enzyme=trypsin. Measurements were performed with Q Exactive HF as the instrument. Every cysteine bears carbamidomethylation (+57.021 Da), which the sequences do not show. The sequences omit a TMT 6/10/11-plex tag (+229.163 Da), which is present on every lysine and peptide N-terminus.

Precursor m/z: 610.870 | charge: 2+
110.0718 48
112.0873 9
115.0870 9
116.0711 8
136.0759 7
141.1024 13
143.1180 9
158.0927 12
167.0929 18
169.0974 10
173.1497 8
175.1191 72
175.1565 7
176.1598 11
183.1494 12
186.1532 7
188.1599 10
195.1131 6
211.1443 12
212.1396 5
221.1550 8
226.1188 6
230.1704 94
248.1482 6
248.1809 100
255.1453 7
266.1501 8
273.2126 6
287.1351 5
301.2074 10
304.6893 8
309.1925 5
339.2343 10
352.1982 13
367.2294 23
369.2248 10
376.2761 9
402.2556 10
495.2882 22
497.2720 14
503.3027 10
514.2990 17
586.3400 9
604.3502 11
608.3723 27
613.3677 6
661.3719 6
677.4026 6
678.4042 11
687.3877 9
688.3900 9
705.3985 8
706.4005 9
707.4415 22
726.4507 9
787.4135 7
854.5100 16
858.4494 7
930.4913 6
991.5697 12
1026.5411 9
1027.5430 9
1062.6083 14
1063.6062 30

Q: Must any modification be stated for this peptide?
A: Negative.

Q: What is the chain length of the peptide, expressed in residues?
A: Length: 8 residues.

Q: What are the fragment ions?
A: immonium H 110.0718 | immonium R-NH3 112.0873 | y1-NH3 158.0927 | y1 175.1191 | whole tag 230.1704 | y2-NH3 287.1351 | a1 339.2343 | b1 367.2294 | b2 495.2882 | y4-NH3 497.2720 | y4 514.2990 | b3 608.3723 | y5 613.3677 | b4 707.4415 | y6 726.4507 | y7 854.5100

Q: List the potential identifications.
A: {"HQLVPLER": "almost certain, 99%"}
Probable second peptide in the scan: ATTTTPPAAGTGTTPPR, 3+, precursor 609.67. Ions: y3 369.2248 | b2 402.2556 | b3 503.3027 | b4 604.3502 | b5 705.3985